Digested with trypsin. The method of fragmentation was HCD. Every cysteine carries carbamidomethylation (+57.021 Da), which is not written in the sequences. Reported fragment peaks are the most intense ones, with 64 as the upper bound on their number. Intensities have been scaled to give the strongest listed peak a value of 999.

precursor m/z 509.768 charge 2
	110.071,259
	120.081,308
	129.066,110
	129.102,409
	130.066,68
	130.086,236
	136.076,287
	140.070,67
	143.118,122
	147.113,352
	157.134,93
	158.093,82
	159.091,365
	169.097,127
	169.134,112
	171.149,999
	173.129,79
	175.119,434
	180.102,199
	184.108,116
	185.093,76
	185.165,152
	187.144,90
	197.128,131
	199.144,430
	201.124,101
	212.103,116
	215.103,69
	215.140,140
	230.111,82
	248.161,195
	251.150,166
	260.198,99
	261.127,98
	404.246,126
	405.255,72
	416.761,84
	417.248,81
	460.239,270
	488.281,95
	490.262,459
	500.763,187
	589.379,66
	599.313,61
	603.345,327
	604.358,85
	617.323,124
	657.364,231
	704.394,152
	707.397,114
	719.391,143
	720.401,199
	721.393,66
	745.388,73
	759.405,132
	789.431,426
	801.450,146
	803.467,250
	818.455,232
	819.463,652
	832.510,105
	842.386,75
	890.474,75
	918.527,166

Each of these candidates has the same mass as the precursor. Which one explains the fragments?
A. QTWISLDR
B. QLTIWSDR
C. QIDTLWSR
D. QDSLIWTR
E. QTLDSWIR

(A)
b and y ions matched to peaks: 6 for A, 2 for B, 2 for C, 2 for D and 4 for E.

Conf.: confident
Interpreted peaks:
y1-NH3 158.093
immonium W 159.091
y1 175.119
b2-H2O 212.103
b2 230.111
y4 490.262
precursor-H2O++ 500.763
y5 603.345
y6 789.431
y7 890.474